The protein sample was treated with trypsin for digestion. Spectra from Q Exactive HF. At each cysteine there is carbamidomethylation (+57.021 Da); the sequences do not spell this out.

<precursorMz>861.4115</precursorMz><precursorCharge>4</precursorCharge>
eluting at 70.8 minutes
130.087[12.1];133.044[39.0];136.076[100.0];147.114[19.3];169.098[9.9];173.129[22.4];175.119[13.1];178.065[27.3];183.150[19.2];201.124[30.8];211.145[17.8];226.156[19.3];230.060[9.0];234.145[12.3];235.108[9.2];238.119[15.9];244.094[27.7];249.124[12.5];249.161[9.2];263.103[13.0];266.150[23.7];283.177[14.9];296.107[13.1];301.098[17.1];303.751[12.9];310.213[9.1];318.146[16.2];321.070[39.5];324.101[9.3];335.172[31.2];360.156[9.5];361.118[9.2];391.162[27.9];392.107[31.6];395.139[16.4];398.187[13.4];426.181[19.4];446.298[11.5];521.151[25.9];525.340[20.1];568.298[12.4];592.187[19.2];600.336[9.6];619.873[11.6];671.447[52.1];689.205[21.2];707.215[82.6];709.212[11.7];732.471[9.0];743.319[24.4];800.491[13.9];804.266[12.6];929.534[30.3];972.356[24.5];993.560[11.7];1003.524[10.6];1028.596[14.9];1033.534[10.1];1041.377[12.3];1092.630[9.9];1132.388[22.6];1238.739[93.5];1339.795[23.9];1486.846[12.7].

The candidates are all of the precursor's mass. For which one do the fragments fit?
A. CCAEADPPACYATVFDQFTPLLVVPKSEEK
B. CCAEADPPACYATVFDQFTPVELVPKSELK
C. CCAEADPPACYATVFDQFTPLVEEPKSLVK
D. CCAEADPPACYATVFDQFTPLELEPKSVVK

C, i.e. CCAEADPPACYATVFDQFTPLVEEPKSLVK. b and y ions that find a matching peak: 14 for A, 14 for B, 18 for C and 15 for D.

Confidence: high
Fragment matches: 136.076 is Imm-Y, 1238.739 is y11, 707.215 is b6, 671.447 is y6, 321.070 is b2, 133.044 is a1, 392.107 is b3, 201.124 is int(TV), 929.534 is y8, 391.162 is int(FDQ), 244.094 is int(DQ), 521.151 is b4, 972.356 is b9, 1339.795 is y12, 266.150 is int(PPA), 1132.388 is b10, 173.129 is int(TV-CO), 689.205 is b6-H2O, 525.340 is int(PKSLV), 426.181 is int(PPAC), 226.156 is int(PK), 147.114 is y1, 183.150 is int(PL-CO), 592.187 is b5, 211.145 is int(PL), 395.139 is int(ACY), 1028.596 is y9, 800.491 is y7, 296.107 is int(CY-CO), 263.103 is int(FD), 1486.846 is y13, 804.266 is b7, 249.124 is int(FT), 568.298 is int(PLVEE), 130.087 is y1-NH3, 619.873 is y11 2+, 446.298 is y4, 169.098 is int(PA), 324.101 is int(CY), 235.108 is int(YA), 361.118 is int(CAE), 310.213 is int(PLV)